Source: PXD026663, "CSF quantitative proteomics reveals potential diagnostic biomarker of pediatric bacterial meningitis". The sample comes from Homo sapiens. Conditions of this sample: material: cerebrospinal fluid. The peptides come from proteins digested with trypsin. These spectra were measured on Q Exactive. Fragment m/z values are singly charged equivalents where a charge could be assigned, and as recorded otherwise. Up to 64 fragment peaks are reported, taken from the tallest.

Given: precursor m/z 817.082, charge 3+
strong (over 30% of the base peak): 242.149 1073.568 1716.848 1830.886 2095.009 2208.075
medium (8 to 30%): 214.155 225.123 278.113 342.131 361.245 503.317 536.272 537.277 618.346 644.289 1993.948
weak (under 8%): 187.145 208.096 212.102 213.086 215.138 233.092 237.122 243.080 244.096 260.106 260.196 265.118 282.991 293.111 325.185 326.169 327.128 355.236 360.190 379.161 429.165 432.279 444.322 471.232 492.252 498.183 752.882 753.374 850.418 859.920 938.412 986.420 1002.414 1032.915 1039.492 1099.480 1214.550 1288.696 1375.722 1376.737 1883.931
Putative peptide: IQLTYNPDESSKPNMIDAATLK [99%]
Chemical formula: C106H173N27O37S | Monoisotopic mass: 2448.2206 Da | Matched intensity: 87% | Backbone bonds with an ion: 15 of 21 | Neutral mass: 2448.224 Da
Explained peaks: 1716.848 [y16], 242.149 [b2], 1073.568 [y10], 2095.009 [y19], 1830.886 [y17], 2208.075 [y20], 1993.948 [y18], 225.123 [b2-NH3], 644.289 [int. PDESSK], 618.346 [y6], 503.317 [y5], 278.113 [int. YN], 214.155 [a2], 537.277 [y10^2+], 361.245 [y3], 342.131 [int. PDE], 859.920 [b15^2+], 1288.696 [y12], 355.236 [b3], 237.122 [int. TY-CO], 850.418 [y16-NH3^2+], 1376.737 [y13 M+1], 187.145 [int. LT-CO], 215.138 [int. LT], 213.086 [int. PD], 1375.722 [y13], 379.161 [int. TYN], 432.279 [y4], 260.196 [y2], 327.128 [int. NPD], 1039.492 [y19-NH3^2+], 265.118 [int. TY], 212.102 [int. NP], 752.882 [y14^2+]